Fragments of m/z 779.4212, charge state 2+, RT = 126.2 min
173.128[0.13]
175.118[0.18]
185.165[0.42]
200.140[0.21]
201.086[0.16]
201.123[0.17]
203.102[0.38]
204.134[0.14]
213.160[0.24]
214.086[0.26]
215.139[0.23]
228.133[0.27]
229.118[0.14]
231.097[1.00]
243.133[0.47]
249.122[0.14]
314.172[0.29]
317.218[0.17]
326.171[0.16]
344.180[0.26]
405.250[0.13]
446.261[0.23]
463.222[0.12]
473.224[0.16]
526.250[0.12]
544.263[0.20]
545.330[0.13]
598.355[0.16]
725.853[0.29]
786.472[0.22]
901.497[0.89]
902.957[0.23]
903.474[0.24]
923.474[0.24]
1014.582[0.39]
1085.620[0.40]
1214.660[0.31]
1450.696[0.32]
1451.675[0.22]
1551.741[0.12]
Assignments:
204.134  y2
317.218  y3
446.261  y4
545.330  y5
786.472  y8
901.497  y9
1014.582  y10
1085.620  y11
1214.660  y12
231.097  b2
344.180  b3
473.224  b4
544.263  b5
326.171  b3-H2O
526.250  b5-H2O
203.102  a2
185.165  int IV-CO
201.086  int EA
201.123  int LN[+0.9840]-CO
213.160  int IV
215.139  int EI-CO
229.118  int LN[+0.9840]
243.133  int EI
314.172  int IEA
Sequence: TEIEALN[+0.9840]GAIVELGK
P(correct): 0.99
Also possible: none in contention
Mods: deamidation on N7
Theoretical neutral mass: 1556.8298 Da
Error: -1.2 ppm
Intensity explained: 69%
Bonds covered: 10 of 14
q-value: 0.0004
Protein match: 2-dehydropantoate 2-reductase (aq_1727, O67619)
Organism: Aquifex aeolicus
Precursor neutral mass: 1556.828 Da

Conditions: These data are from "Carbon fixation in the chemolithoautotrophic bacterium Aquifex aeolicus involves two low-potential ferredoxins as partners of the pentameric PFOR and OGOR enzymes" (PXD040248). Derived from Aquifex aeolicus. Sample conditions: strain: VF5; material: cells; medium: SME mineral medium with thiosulfate under H2/CO2; time: late exponential phase; extract: total protein extract (5% SDS), S-Trap digestion. Digestion was done with trypsin. Acquisition details: instrument Q Exactive, fragmentation HCD.